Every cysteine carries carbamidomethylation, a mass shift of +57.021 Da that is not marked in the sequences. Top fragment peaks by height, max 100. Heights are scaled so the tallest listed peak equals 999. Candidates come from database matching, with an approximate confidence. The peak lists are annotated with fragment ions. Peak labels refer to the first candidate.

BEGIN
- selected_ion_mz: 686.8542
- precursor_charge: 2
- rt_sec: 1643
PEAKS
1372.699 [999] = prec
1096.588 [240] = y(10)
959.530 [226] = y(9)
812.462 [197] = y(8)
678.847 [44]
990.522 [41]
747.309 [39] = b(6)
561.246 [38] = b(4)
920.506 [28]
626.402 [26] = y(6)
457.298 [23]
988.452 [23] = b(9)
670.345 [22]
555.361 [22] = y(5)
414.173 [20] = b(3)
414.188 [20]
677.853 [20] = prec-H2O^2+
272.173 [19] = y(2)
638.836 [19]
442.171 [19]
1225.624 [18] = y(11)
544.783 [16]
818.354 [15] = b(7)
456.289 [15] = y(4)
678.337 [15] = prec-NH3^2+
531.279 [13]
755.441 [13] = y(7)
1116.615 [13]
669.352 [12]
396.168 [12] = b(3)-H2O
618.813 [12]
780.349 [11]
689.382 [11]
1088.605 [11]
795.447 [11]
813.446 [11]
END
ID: FEHFGEAVAIPR
P(correct): 0.99
Elemental formula: C64H93N17O17; Theoretical neutral mass: 1371.6935 Da; Explained intensity: 85%; Precursor neutral mass: 1371.694 Da

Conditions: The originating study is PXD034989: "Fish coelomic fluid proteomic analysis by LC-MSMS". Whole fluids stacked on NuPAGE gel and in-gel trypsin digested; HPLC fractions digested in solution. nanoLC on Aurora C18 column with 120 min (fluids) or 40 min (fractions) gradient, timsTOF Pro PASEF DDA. Proteolysis: trypsin. The instrument used was timsTOF Pro.